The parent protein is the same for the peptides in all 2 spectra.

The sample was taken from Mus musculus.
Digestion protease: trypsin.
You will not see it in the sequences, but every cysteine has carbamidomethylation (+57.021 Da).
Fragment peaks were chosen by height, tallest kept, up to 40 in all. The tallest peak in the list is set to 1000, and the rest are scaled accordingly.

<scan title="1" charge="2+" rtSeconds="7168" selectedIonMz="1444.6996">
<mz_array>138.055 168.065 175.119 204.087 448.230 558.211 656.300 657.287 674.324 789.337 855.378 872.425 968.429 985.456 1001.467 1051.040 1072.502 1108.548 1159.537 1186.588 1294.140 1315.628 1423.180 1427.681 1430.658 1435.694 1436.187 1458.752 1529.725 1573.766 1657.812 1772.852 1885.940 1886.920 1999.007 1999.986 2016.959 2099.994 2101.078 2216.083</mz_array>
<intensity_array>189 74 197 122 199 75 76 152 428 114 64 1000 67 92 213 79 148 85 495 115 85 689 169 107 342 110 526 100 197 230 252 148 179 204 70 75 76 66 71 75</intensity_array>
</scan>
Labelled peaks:
| m/z | ion |
|---|---|
| 175.119 | y1 +R |
| 448.230 | y3 +SW |
| 674.324 | y5 +PE |
| 872.425 | y7 +PT |
| 1001.467 | y8 +E |
| 1072.502 | y9 +A |
| 1159.537 | y10 +S |
| 1315.628 | y12 +GV |
| 1430.658 | y13 +D |
| 1529.725 | y14 +V |
| 1657.812 | y15 +K |
| 1772.852 | y16 +D |
| 1885.940 | y17 +L |
| 1999.007 | y18 +I |
| 789.337 | b8 |
| 1458.752 | b14 |
| 1573.766 | b15 +D |
| 2016.959 | b20 |
| 558.211 | b6-NH3 |
| 656.300 | b7-H2O |
| 657.287 | b7-NH3 |
| 985.456 | b10-H2O |
| 1435.694 | parent-H2O²⁺ |
| 1436.187 | parent-NH3²⁺ |
Candidates, best first:
1. TSNTNGVDTILDKVDGVSAEPTPESWR, secure

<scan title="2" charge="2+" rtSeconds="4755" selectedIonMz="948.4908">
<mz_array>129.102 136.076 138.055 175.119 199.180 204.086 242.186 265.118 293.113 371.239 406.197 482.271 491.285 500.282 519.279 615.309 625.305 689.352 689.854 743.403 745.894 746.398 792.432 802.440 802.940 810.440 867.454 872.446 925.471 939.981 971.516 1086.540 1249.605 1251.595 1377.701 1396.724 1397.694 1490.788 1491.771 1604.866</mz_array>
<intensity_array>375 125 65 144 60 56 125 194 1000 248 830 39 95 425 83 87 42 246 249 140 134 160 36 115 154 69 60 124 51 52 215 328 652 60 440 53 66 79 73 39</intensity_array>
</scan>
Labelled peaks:
| m/z | ion |
|---|---|
| 175.119 | y1 +R |
| 371.239 | y3 +PV |
| 500.282 | y4 +E |
| 615.309 | y5 +D |
| 743.403 | y6 +K |
| 872.446 | y7 +E |
| 971.516 | y8 +V |
| 1086.540 | y9 +D |
| 1249.605 | y10 +Y |
| 625.305 | y10²⁺ |
| 1377.701 | y11 +K |
| 689.352 | y11²⁺ |
| 1490.788 | y12 +I |
| 745.894 | y12²⁺ |
| 802.440 | y13²⁺ +L |
| 293.113 | b2 +YE |
| 406.197 | b3 +L |
| 519.279 | b4 +I |
| 810.440 | b6 +KY |
| 925.471 | b7 +D |
| 482.271 | y4-H2O |
| 792.432 | b6-H2O |
| 689.854 | b11-H2O²⁺ |
| 265.118 | a2 |
| 491.285 | a4 |
| 939.981 | parent-NH3²⁺ |
| 242.186 | int IK |
| 136.076 | Y immonium |
| 746.398 | y12²⁺ M+1 |
| 802.940 | y13²⁺ M+1 |
Candidates, best first:
1. YELIKYDVEKDEPVR, secure

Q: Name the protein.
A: Long-chain fatty acid transport protein 2 (Slc27a2, O35488).

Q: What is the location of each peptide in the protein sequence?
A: TSNTNGVDTILDKVDGVSAEPTPESWR (185-211), YELIKYDVEKDEPVR (394-408).

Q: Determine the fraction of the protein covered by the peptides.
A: Out of 620 residues, 42; that is 7%.